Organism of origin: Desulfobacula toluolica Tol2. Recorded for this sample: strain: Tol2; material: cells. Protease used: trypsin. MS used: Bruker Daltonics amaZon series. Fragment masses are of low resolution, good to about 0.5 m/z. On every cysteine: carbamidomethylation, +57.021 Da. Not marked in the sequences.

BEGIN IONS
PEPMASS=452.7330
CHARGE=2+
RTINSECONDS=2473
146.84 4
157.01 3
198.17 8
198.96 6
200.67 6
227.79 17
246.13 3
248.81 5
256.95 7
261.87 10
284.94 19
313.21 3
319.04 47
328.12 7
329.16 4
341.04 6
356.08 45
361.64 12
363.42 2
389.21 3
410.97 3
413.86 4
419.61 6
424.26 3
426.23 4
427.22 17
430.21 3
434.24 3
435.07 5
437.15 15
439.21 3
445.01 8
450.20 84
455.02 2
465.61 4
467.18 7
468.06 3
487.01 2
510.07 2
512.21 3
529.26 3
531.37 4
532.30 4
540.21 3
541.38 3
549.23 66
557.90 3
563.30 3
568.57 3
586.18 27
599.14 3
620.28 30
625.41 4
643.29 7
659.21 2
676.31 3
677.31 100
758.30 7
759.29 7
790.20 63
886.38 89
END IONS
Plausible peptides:
* GGIGAVMGDK, probability 99%
Modifications: none; Chemical formula: C37H65N11O13S; Monoisotopic mass: 903.4484 Da; Error: +3.4 ppm; Intensity explained: 67%; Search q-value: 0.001; Protein match: BamB1: aldehyde:ferredoxin oxidoreductase (bamB1, K0N372); Protein's organism: Desulfobacula toluolica
Matched peaks: {"b3": 227.79, "y2": 261.87, "b4": 284.94, "y3": 319.04, "b5": 356.08, "a6": 427.22, "b6-H2O": 437.15, "y4": 450.20, "b6": 455.02, "y5": 549.23, "b7": 586.18, "y6": 620.28, "b8": 643.29, "y7-H2O": 659.21, "y7": 677.31, "b9": 758.30, "y8": 790.20}